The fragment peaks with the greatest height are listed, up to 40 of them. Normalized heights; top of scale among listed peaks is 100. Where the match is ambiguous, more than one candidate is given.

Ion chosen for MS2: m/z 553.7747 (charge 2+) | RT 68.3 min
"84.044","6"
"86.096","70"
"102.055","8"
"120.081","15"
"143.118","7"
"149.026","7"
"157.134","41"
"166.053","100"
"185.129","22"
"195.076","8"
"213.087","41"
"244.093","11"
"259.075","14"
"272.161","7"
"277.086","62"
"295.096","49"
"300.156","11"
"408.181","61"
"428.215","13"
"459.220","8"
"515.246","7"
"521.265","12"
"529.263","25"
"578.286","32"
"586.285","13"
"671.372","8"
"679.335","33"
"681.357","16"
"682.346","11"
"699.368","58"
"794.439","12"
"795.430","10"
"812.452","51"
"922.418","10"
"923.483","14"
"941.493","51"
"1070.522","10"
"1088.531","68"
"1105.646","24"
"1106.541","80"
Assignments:
166.053	y1 +M[+15.9949]
295.096	y2 +E
408.181	y3 +L
521.265	y4 +L
578.286	y5 +G
679.335	y6 +T
922.418	y8 +DQ
185.129	b2 +AL
300.156	b3 +D
428.215	b4 +Q
529.263	b5 +T
586.285	b6 +G
699.368	b7 +L
812.452	b8 +L
941.493	b9 +E
277.086	y2-H2O
681.357	b7-H2O
682.346	b7-NH3
794.439	b8-H2O
795.430	b8-NH3
923.483	b9-H2O
157.134	a2
272.161	a3
671.372	a7
1106.541	p
244.093	internal DQ
84.044	immonium E-H2O
86.096	immonium L/I
102.055	immonium E
First choice: ALDQTGLLEM[+15.9949]
Reliability: 99%
Alternatives: none found
PTMs: oxidation on M10; Intensity explained: 81%; Cleavages seen: 8 of 9; Order not shown by the fragments: A1-L2

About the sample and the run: Sampled organism(s): Homo sapiens. Recorded for this sample: run type: fraction series; strain: SK-N-MC expressing HLA-A*02:01; material: cells; health: Ewing sarcoma; treatment: untreated; extract: HLA class I peptides (bb7.2 immunoprecipitation); fraction: 5. The peptides under study were measured in the absence of a protease digestion step. Instrument: Orbitrap Fusion.